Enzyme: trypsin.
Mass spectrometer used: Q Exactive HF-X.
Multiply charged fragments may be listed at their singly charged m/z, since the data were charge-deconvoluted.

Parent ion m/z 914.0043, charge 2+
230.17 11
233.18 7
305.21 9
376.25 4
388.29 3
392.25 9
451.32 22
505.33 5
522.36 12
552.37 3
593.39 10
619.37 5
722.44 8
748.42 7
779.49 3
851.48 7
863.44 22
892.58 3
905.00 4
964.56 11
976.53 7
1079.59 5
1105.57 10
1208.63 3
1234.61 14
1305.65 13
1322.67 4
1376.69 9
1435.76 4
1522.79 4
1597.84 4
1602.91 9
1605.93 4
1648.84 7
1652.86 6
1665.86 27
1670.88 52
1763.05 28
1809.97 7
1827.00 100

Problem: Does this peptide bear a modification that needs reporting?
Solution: Yes, a TMTpro tag on the N-terminus and a TMTpro tag on K11.

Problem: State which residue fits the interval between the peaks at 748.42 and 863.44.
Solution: gap=115.02; residue=aspartate (D); residue mass=115.03

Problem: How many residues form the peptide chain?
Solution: 11 residues in total.

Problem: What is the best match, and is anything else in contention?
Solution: (tmtpro)-SLNEDLEEAAK(tmtpro), 99%

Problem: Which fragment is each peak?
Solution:
305.21: intact tag
392.25: b1
451.32: y1
505.33: b2
522.36: y2
593.39: y3
619.37: b3
722.44: y4
748.42: b4
851.48: y5
863.44: b5
905.00: precursor-H2O^2+
964.56: y6
976.53: b6
1079.59: y7
1105.57: b7
1208.63: y8
1234.61: b8
1305.65: b9
1322.67: y9
1376.69: b10
1435.76: y10
1827.00: precursor

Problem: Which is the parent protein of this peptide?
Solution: RNA cytidine acetyltransferase (NAT10, A0A9F2NWI1), residues 931 to 941.